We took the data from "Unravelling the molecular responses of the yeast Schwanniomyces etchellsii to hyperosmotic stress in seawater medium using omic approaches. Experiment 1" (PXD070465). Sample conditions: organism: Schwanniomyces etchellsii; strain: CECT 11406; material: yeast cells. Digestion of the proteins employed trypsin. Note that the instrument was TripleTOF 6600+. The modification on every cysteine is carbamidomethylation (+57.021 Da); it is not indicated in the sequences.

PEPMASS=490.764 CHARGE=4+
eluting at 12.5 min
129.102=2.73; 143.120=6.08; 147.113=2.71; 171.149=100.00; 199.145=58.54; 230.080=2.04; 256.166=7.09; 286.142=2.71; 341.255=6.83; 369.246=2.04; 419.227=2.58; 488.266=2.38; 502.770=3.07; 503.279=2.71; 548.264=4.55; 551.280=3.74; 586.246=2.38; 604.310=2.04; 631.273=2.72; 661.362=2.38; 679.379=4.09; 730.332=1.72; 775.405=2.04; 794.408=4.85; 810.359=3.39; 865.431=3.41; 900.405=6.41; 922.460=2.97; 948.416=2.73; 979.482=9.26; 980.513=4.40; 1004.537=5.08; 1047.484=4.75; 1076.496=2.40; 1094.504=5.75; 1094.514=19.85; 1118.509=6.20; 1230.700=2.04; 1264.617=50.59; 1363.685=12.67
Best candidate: SAEAGNTVIIGGGDTATVAKK
Confidence: tentative
Could also be: none
Neutral mass: 1959.027 Da
Annotated peaks:
| m/z | ion |
|---|---|
| 1004.537 | y11 |
| 980.513 | precursor^2 |
| 502.770 | y11^2 |
| 129.102 | y1-18 |
| 631.273 | b7 |
| 147.113 | y1 |
| 1230.700 | y13 |
| 730.332 | b8 |